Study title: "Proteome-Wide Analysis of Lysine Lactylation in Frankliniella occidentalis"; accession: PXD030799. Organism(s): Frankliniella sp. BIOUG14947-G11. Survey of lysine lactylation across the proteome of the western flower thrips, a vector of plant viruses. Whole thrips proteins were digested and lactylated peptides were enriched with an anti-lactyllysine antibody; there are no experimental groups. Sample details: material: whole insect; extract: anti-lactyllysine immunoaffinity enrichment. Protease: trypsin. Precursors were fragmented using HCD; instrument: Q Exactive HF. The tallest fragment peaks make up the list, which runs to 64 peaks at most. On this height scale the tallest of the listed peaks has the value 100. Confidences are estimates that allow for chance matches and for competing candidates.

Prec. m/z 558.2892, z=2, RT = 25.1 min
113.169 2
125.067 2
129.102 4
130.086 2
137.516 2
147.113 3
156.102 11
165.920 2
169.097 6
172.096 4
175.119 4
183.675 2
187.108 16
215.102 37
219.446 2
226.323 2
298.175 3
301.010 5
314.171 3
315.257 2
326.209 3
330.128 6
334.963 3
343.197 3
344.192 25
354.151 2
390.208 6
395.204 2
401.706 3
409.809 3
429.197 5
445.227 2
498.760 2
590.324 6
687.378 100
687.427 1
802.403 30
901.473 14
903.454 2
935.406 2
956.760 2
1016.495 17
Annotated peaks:
175.12	y1 +R
390.21	y3 +SQ
590.32	y4 +K(lac)
687.38	y5 +P
344.19	y5++
802.40	y6 +D
401.71	y6++
901.47	y7 +V
1016.50	y8 +D
215.10	b2 +VD
314.17	b3 +V
429.20	b4 +D
187.11	a2
298.18	internal PK(lac)
330.13	internal DVD
Match: VDVDPK(lac)SQR
ID confidence: fairly high, 90%
Elemental formula: C46H78N14O18
Calculated monoisotopic mass: 1114.5619 Da
Precursor error: +1.8 ppm
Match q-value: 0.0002
Precursor neutral mass: 1114.564 Da
Order not shown by the fragments: S7-Q8